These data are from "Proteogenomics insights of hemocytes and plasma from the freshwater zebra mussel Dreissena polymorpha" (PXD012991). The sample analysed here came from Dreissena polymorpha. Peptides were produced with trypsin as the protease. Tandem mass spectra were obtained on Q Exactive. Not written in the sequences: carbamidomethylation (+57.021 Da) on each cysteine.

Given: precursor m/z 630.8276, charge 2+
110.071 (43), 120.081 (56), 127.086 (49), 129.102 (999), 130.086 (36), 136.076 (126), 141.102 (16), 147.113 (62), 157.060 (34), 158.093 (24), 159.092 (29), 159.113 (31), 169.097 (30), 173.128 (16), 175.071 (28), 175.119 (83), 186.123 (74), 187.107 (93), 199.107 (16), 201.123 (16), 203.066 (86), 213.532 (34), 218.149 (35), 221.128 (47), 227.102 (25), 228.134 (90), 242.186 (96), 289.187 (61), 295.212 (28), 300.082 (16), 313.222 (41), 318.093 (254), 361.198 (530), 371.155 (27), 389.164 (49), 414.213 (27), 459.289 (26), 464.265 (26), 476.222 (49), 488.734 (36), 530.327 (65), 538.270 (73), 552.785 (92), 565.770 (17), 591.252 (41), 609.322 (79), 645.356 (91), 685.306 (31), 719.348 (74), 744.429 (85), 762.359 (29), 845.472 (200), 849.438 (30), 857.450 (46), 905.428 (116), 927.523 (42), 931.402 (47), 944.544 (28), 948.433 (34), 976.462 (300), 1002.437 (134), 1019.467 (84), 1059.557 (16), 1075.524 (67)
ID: IKAWK[+43.0058]DDWR (80%)
Fragment annotation: {"158.09": "y1-NH3", "159.09": "imm W", "175.12": "y1", "242.19": "b2", "295.21": "b3-H2O", "313.22": "b3", "361.20": "y2", "476.22": "y3", "565.77": "y8-NH3²⁺", "591.25": "y4", "762.36": "y5", "931.40": "y6-NH3", "948.43": "y6", "1002.44": "y7-NH3", "1019.47": "y7"}